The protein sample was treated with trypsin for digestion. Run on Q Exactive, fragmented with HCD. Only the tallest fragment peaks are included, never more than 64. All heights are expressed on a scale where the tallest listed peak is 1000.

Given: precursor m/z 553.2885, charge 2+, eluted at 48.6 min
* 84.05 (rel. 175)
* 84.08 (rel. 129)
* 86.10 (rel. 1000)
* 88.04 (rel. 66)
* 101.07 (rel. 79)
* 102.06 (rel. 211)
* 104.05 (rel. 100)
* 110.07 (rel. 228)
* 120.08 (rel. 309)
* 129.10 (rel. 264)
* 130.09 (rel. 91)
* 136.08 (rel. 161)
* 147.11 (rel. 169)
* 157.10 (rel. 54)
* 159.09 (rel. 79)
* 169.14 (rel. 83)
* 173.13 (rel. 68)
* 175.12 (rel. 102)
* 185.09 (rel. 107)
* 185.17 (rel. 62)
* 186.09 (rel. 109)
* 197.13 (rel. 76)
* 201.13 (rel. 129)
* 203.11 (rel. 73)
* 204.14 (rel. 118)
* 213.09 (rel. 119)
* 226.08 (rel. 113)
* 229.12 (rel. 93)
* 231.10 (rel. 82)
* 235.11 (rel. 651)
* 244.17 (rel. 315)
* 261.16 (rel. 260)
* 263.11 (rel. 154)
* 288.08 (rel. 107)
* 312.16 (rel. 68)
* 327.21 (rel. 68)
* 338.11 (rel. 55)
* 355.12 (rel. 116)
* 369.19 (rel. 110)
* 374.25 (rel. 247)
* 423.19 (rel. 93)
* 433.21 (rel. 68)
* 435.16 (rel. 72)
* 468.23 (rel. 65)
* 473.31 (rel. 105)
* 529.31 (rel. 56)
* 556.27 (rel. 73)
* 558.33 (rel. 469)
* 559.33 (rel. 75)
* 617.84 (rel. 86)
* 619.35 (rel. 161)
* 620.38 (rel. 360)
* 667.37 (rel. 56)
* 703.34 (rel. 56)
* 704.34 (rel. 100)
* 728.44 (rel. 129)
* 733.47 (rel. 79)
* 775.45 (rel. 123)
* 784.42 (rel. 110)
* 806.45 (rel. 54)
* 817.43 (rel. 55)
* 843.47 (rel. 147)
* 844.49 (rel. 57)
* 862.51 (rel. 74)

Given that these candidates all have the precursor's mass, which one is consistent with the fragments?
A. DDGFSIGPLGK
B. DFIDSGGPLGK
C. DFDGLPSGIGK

Select C (DFDGLPSGIGK). b and y ions that find a matching peak: 4 for A, 4 for B and 8 for C.

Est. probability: 99%
Annotation: immonium L/I 86.10, a2 235.11, y6 558.33, immonium F 120.08, y1-H2O 129.10, y4 374.25, y1 147.11, b2 263.11, y9 843.47, immonium K-NH3 84.08, y8 728.44, y2 204.14, y1-NH3 130.09, b4 435.16, internal FDGL 433.21, y7-H2O(2+) 327.21, a1 88.04